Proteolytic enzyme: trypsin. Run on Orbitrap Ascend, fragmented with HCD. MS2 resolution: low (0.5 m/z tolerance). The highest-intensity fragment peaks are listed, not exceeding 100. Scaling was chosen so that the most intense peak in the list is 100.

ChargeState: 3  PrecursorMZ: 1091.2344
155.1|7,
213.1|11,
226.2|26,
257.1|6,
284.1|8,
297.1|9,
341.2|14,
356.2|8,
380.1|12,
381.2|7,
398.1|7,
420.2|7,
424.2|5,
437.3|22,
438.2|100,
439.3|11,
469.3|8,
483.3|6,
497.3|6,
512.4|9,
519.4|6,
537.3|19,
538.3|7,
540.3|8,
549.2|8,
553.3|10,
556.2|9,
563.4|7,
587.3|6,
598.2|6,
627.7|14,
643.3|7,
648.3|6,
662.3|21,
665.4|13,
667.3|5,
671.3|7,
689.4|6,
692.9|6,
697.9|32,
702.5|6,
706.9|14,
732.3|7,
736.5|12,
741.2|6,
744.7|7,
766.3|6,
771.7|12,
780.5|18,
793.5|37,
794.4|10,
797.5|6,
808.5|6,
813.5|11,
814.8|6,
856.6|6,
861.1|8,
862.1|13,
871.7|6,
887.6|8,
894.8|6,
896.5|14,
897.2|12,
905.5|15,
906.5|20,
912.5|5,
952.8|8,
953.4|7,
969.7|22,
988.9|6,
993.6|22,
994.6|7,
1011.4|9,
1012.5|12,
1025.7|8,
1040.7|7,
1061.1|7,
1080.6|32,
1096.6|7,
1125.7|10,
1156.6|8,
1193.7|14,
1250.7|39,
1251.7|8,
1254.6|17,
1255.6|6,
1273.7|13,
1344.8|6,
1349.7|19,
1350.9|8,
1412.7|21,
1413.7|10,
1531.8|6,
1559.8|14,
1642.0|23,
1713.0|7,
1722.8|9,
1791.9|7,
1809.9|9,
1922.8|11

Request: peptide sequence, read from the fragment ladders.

With m/z 1091.2344 and charge 3+, the precursor has a neutral mass of 3270.681 Da.

From the C-terminus, the y series, with water plus one proton (19.018) as its origin:
y? 155.1: +136.1 = an open gap
y? 226.2: +71.1 = A
y? 341.2: +115.0 = D
y? 438.2: +97.0 = P
y? 537.3: +99.1 = V
y? 665.4: +128.1 = K/Q
y? 736.5: +71.1 = A
y? 793.5: +57.0 = G
y? 906.5: +113.0 = L/I
y? 993.6: +87.1 = S
y? 1080.6: +87.0 = S
y? 1193.7: +113.1 = L/I
y? 1250.7: +57.0 = G
y? 1349.7: +99.0 = V
y? 1713.0: +363.3 = an open gap
Last y ion to whole peptide (MH+): 1558.7 = an open gap

b series, reading in from the N-terminus, initial value a proton (1.007):
b? 553.3: +552.3 = an open gap
b? 797.5: +244.2 = a gap, perhaps D + E, or F + P, or L/I + M, or M(+15.99) + P
b? 1012.5: +215.0 = a gap, perhaps K/Q + S, or N + T
b? 1125.7: +113.2 = L/I
b? 1254.6: +128.9 = E
b? 1412.7: +158.1 = a gap, perhaps A + S, or G + T
b? 1559.8: +147.1 = F
b? 1722.8: +163.0 = Y
b? 1809.9: +87.1 = S

The complement of y 1349.7 lies 113.1 from b 1809.9: L/I

Result: {552.3}{244.2}{215.0}LE{158.1}FYSLVGLSSLGA(K/Q)VPDA{136.1}, incomplete where a mass is shown. L = Leu or Ile.

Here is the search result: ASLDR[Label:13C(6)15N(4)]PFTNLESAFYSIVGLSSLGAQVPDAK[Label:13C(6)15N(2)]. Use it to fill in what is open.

Gap 552.3 -> ASLDR[Label:13C(6)15N(4)] (552.290)
Gap 244.2 -> PF (244.121)
Gap 215.0 -> TN (215.091)
Gap 158.1 -> SA (158.069)
Gap 136.1 -> K[Label:13C(6)15N(2)] (136.109)
Whole peptide: calculated 3270.689 Da, measured 3270.681.

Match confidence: confident, 99%
Fragment annotation: {"y1": 155.1, "y2": 226.2, "y3": 341.2, "y4-H2O": 420.2, "y4": 438.2, "y4 M+1": 439.3, "y10^2+": 497.3, "y5": 537.3, "y5 M+1": 538.3, "b5": 553.3, "b10^2+": 563.4, "b11^2+": 627.7, "y6-NH3": 648.3, "y6": 665.4, "b12^2+": 671.3, "b13-H2O^2+": 697.9, "b13^2+": 706.9, "y7": 736.5, "b14^2+ or b7-NH3": 780.5, "y8": 793.5, "y8 M+1": 794.4, "b7": 797.5, "b15^2+": 862.1, "b16-H2O^2+": 896.5, "b16^2+": 905.5, "y9": 906.5, "y10": 993.6, "y10 M+1": 994.6, "b18^2+": 1011.4, "b9": 1012.5, "y11": 1080.6, "b20^2+": 1096.6, "b10": 1125.7, "y12": 1193.7, "y13": 1250.7, "y13 M+1": 1251.7, "b11": 1254.6, "b11 M+1": 1255.6, "y14": 1349.7, "y14 M+1": 1350.9, "b13": 1412.7, "b13 M+1": 1413.7, "b14": 1559.8, "y17": 1713.0, "b15": 1722.8, "b16-H2O": 1791.9, "b16": 1809.9}